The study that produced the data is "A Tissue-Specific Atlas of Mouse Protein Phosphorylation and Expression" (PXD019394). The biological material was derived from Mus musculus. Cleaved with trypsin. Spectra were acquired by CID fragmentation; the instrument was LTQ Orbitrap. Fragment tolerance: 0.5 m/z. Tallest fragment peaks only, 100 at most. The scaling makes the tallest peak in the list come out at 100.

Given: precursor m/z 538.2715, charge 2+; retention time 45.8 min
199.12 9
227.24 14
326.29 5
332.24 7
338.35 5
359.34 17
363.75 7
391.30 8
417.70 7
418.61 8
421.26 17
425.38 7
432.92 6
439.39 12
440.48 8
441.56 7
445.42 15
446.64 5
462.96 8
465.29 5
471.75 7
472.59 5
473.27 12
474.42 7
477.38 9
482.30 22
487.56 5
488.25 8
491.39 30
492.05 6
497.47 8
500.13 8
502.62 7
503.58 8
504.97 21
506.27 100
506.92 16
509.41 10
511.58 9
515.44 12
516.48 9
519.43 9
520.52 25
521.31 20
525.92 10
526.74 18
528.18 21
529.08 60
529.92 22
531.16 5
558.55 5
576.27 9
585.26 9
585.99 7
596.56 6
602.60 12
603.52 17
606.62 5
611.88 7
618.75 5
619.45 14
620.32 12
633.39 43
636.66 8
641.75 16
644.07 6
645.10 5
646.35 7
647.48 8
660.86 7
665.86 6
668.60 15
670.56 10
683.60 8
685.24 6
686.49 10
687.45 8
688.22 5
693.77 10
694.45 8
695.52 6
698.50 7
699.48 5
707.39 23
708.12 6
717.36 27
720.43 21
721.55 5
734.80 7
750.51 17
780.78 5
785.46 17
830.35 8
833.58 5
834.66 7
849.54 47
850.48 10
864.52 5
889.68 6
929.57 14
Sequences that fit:
- PEVM[+15.9949]EDLVK (confidence 99%)
Mods: oxidation on M4
Elemental formula: C46H78N10O17S
Monoisotopic mass: 1074.5267 Da
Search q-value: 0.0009
Protein match: Visinin-like protein 1 (Vsnl1, P62761)
Residues: 10-18
Protein's organism: Mus musculus
Precursor neutral mass: 1074.528 Da
Termini: one end was not made by the enzyme
Fragment annotation:
199.12,a2
227.24,b2
326.29,b3
359.34,y3
473.27,b4
529.08,precursor-H2O²⁺
603.52,y5
717.36,b6
750.51,y6
849.54,y7
850.48,y7 isotope
929.57,b8